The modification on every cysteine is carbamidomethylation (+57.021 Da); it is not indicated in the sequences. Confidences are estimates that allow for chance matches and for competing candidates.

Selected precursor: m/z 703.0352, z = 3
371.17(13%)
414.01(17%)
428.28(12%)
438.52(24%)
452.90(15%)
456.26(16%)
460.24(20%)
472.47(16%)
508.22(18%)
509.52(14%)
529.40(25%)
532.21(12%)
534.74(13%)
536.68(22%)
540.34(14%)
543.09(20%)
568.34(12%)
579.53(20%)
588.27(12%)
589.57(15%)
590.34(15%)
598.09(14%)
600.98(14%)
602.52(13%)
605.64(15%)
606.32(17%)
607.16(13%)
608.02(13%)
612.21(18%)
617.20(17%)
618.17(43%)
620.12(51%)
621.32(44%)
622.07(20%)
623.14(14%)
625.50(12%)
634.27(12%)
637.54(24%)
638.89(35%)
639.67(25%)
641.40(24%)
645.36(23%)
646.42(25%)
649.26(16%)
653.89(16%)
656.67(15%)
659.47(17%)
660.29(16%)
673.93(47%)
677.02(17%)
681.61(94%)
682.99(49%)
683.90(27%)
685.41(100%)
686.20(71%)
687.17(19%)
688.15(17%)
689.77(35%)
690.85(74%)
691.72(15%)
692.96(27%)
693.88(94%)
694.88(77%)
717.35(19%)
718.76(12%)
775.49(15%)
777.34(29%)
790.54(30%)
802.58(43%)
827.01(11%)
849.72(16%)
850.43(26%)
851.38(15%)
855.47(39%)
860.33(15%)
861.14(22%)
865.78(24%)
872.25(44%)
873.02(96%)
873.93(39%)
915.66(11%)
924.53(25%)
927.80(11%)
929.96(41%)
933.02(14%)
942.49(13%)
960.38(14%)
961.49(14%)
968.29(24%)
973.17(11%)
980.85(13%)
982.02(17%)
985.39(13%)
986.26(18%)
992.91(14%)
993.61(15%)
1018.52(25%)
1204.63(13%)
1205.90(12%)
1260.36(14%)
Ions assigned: 460.24 = y4; 588.27 = y5; 618.17 = b11²⁺; 659.47 = y12²⁺; 790.54 = b7; 802.58 = y7; 860.33 = b16²⁺; 924.53 = b17²⁺ or y17-H2O²⁺; 1018.52 = b9; 1204.63 = y11
Plausible peptides: {"LKDFNATIDTDATIQAEIK": "99%"}
Calculated monoisotopic mass: 2106.0845 Da
Matched intensity: 10%
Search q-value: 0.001
Protein match: Serine hydroxymethyltransferase (KP509_28G027700, A0A8T2RCT2)
Precursor neutral mass: 2106.084 Da

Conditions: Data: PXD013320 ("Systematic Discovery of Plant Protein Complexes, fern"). Taxon: Ceratopteris richardii. For digestion, trypsin was used. Data were collected on Orbitrap Fusion. MS2 resolution: low (0.5 m/z tolerance).